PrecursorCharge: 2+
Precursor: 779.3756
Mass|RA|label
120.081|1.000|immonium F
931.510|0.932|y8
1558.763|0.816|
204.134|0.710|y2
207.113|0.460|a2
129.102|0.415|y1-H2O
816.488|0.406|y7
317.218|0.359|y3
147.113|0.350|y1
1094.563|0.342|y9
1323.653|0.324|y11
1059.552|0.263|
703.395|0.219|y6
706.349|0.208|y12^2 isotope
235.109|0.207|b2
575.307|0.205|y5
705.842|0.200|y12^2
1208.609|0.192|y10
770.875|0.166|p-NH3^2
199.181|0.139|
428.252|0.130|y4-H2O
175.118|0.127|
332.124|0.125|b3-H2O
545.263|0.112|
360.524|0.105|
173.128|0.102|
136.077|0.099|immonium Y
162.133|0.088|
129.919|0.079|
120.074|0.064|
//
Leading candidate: FSDNYDLKEELGK
Conf.: high, 99%
Mods: none
Formula: C69H104N16O25
Explained intensity: 79%
Measured neutral mass: 1556.737 Da

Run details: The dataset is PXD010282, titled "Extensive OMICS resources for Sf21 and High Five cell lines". The study's record names Spodoptera frugiperda and Trichoplusia ni. Experimental condition: strain: High Five; material: cells; extract: tryptic peptides, high pH reversed-phase prefractionated; method: MaxQuant Andromeda peak list, HCD FTMS. Digestion was done with trypsin. Where isotope peaks gave a fragment's charge, it was converted to its singly charged m/z.